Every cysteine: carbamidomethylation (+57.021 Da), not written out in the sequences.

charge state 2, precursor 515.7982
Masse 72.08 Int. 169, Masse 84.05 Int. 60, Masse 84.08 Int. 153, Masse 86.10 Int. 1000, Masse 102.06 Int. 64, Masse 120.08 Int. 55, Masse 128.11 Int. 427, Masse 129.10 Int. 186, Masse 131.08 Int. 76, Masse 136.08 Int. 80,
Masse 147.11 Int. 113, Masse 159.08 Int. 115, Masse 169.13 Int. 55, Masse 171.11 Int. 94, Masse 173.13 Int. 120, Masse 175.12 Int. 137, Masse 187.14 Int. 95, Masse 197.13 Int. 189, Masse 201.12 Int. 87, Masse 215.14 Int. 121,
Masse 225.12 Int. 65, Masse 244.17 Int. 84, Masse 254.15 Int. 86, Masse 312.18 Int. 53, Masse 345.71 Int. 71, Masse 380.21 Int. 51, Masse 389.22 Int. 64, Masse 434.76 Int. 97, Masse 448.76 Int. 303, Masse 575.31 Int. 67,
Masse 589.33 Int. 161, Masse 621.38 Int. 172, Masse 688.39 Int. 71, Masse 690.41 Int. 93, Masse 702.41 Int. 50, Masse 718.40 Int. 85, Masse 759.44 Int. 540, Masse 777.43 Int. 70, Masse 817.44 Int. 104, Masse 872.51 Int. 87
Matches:
1) ASLGLNSQLK (confidence 99%)
Modifications: none
Molecular formula: C44H79N13O15
Matched intensity: 53%
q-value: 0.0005
Source protein: Isoform 2 of Actin filament-associated protein 1 (AFAP1, Q8N556-2)
Location: 587-596
Fragment annotation:
Masse 72.08 Int. 169 unassigned, Masse 84.05 Int. 60 immonium Q-17, Masse 84.08 Int. 153 immonium K-17, Masse 86.10 Int. 1000 immonium L/I, Masse 102.06 Int. 64 unassigned, Masse 120.08 Int. 55 unassigned, Masse 128.11 Int. 427 unassigned, Masse 129.10 Int. 186 y1-18, Masse 131.08 Int. 76 a2, Masse 136.08 Int. 80 unassigned,
Masse 147.11 Int. 113 y1, Masse 159.08 Int. 115 b2, Masse 169.13 Int. 55 unassigned, Masse 171.11 Int. 94 internal-LG, Masse 173.13 Int. 120 internal-SL-28, Masse 175.12 Int. 137 unassigned, Masse 187.14 Int. 95 unassigned, Masse 197.13 Int. 189 unassigned, Masse 201.12 Int. 87 internal-SL, Masse 215.14 Int. 121 unassigned,
Masse 225.12 Int. 65 unassigned, Masse 244.17 Int. 84 a3, Masse 254.15 Int. 86 b3-18, Masse 312.18 Int. 53 unassigned, Masse 345.71 Int. 71 unassigned, Masse 380.21 Int. 51 y7^2, Masse 389.22 Int. 64 unassigned, Masse 434.76 Int. 97 unassigned, Masse 448.76 Int. 303 unassigned, Masse 575.31 Int. 67 unassigned,
Masse 589.33 Int. 161 y5, Masse 621.38 Int. 172 unassigned, Masse 688.39 Int. 71 unassigned, Masse 690.41 Int. 93 unassigned, Masse 702.41 Int. 50 y6, Masse 718.40 Int. 85 unassigned, Masse 759.44 Int. 540 y7, Masse 777.43 Int. 70 unassigned, Masse 817.44 Int. 104 unassigned, Masse 872.51 Int. 87 y8

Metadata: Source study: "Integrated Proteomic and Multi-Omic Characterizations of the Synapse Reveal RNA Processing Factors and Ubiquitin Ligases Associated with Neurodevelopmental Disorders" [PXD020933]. The study's record names Homo sapiens and Mus musculus. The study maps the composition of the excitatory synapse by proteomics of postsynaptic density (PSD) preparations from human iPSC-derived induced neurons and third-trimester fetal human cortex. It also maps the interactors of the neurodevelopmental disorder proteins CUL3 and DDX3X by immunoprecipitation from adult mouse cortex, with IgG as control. Sample details: material: fetal cortex; time: third trimester; extract: postsynaptic density fraction. Protein digestion was performed with trypsin. Run on Q Exactive, fragmented with HCD.